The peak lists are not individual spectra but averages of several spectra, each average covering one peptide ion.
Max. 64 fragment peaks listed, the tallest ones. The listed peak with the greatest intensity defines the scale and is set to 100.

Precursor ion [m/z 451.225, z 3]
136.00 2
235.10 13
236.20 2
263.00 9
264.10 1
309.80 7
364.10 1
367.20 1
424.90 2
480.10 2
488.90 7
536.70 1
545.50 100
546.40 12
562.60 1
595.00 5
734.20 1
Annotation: 309.80 y5++; 488.90 y8++; 545.50 y9++; 595.00 y10++; 263.00 b2; 235.10 a2
Peptide candidates:
1. YVIQDDSKNNR, confident
Molecular formula: C56H90N18O21; Intensity explained: 84%; Cleavages seen: 4 of 10; Order taken from the database: Q4-D6, S7-R11

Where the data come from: In terms of species, the sample is from Gallus gallus. The peptide ions were fragmented by CID. The fragment scans are low resolution (about ±0.5 m/z).